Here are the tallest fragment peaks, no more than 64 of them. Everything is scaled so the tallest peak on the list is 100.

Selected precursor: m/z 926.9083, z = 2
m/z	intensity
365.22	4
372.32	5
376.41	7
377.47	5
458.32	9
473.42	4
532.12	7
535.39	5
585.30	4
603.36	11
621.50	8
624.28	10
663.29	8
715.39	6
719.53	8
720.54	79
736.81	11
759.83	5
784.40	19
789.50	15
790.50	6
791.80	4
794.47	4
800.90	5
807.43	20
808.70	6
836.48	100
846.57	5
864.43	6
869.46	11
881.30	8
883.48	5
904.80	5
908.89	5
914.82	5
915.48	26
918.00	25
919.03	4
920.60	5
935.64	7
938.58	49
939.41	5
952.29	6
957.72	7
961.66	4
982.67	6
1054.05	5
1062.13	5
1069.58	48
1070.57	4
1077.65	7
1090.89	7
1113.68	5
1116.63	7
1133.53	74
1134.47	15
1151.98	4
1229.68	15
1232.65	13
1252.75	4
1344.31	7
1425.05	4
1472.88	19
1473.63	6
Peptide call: [TMT6plex]-LDYVSMMC[Carbamidomethyl]NEQAY
Estimated confidence: near certain, 99%
Modifications: a TMT 6/10/11-plex tag on the N-terminus and carbamidomethylation on C8; Calculated mass: 1851.8044 Da; Explained intensity: 57%; Measured neutral mass: 1851.802 Da; Specificity: one end was not made by the enzyme
Assigned peaks: b4 720.54, y9 1133.53, b6 938.58, b7 1069.58, y7 915.48, precursor-H2O^2 918.00, b5 807.43, b10 1472.88, y6 784.40, y9 13C 1134.47, b5-H2O 789.50, b8 1229.68, y10 1232.65, b3-H2O 603.36, y5 624.28, b2 458.32, b3 621.50, b6-H2O 920.60, b6 13C 939.41, b7 13C 1070.57

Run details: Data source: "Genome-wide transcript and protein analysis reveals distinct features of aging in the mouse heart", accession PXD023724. The analysed material came from Mus musculus. Enzyme used for proteolysis: trypsin. Spectra were recorded on Orbitrap Fusion using CID fragmentation. MS2 resolution: low (0.5 m/z tolerance).